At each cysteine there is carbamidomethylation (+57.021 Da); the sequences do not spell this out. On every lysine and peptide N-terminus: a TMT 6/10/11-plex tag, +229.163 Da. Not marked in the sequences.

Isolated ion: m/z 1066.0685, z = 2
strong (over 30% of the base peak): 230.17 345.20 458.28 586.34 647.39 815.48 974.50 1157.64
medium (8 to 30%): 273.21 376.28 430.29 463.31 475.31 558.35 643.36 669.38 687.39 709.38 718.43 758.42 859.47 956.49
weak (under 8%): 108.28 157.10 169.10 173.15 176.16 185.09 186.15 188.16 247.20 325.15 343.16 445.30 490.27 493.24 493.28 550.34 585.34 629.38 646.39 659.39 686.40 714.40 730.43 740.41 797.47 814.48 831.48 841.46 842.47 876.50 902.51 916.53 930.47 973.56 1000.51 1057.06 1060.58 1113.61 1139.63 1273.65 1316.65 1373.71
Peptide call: DLQTATDPSGTPAPSSK
Reliability: 0.99
Theoretical neutral mass: 2130.1210 Da
Error: +0.7 ppm
Bonds covered: 15 of 16
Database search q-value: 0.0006
Protein: Perilipin-4 (Plin4, O88492)
Measured neutral mass: 2130.122 Da
Marked peaks:
mz,ion
376.28,y1
463.31,y2
550.34,y3
647.39,y4
718.43,y5
815.48,y6
916.53,y7
1060.58,y9
1157.64,y10
1373.71,y12
345.20,b1
458.28,b2
586.34,b3
687.39,b4
758.42,b5
859.47,b6
974.50,b7
1316.65,b11
445.30,y2-H2O
629.38,y4-H2O
797.47,y6-H2O
1139.63,y10-H2O
669.38,b4-H2O
740.41,b5-H2O
841.46,b6-H2O
956.49,b7-H2O
430.29,a2
558.35,a3
659.39,a4
730.43,a5
831.48,a6
1057.06,parent-H2O²⁺
157.10,internal PS-CO
169.10,internal PA
185.09,internal PS
343.16,internal PSGT
230.17,cleaved tag

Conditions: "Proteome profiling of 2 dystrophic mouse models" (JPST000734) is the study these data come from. The material is from Mus musculus. The sample: strain: C57BL/6 background; material: tibialis anterior muscle; health: mixed: healthy and Duchenne muscular dystrophy models; time: 80 weeks of age; multiplexed genotypes: wild type, mdx, mdx52 (3 mice each); fraction: IEF fraction 18. Proteolytic enzyme: trypsin. Acquisition: HCD on Q Exactive.